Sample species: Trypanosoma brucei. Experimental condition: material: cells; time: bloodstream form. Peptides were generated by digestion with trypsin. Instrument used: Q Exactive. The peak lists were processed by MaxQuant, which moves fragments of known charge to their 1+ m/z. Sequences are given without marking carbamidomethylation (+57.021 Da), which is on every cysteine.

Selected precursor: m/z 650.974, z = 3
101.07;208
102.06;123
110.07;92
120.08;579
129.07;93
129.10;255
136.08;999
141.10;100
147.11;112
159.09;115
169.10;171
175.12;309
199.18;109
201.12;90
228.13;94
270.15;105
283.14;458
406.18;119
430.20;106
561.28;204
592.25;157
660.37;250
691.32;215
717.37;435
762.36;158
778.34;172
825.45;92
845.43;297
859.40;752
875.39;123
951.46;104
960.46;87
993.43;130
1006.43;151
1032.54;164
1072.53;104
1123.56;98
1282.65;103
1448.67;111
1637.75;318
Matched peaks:
m/z 175.12: y1
m/z 406.18: y3
m/z 592.25: y5
m/z 691.32: y6
m/z 762.36: y7
m/z 859.40: y8
m/z 1072.53: y10
m/z 993.43: b7
m/z 102.06: imm. E
m/z 159.09: imm. W
Leading candidate: M(ox)RWM(ox)LENVPAVADACR
Certainty: firm, 98%
Other possibilities: nothing close
Calculated monoisotopic mass: 1949.8910 Da
Share of listed intensity explained: 26%
Cleavages seen: 8 of 15
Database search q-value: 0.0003
Organism: Trypanosoma brucei
Observed mass: 1949.900 Da